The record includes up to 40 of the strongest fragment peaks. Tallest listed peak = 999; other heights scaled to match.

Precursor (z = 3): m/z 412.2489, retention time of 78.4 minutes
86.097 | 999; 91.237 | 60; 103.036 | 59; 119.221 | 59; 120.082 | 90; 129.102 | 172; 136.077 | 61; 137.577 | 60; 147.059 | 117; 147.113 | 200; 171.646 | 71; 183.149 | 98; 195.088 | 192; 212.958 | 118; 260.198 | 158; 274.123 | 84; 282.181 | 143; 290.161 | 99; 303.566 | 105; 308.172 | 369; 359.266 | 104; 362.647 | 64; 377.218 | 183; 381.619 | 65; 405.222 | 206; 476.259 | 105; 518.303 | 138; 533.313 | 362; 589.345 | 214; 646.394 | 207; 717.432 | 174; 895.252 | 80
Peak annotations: 86.097 [immonium L/I]; 129.102 [y1-H2O+]; 147.113 [y1+]; 195.088 [b2+]; 260.198 [y2+]; 274.123 [int(C[Propionamide]V)]; 282.181 [int(PLA)]; 290.161 [b3-H2O+]; 308.172 [b3+]; 359.266 [y3+]; 405.222 [b4+]; 518.303 [b5+]; 533.313 [y4+]; 589.345 [b6+]; 646.394 [y5+]; 717.432 [y6+]
Candidate: GHIPLALC[Propionamide]VLK (confidence 99%)
Modifications: propionamide on C8; Formula: C57H99N15O13S; Theoretical neutral mass: 1233.7267 Da; Precursor error: -1.5 ppm; Explained intensity: 73%; Bonds covered: 9 of 10; Protein match: Acyl-CoA synthetase short-chain family member 3, mitochondrial (ACSS3, A7MB45); Location: 594-604; Taxon: Bos taurus; Measured neutral mass: 1233.725 Da; Residues whose order the peaks leave open: G1-H2

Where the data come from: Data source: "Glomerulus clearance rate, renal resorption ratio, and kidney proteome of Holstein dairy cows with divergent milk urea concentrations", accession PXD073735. Derived from Bos taurus. Experimental condition: strain: German Holstein; material: kidney cortex and medulla; medium: total mixed ration, 15% crude protein. Proteins were digested with trypsin. The instrument in this experiment was Q Exactive HF.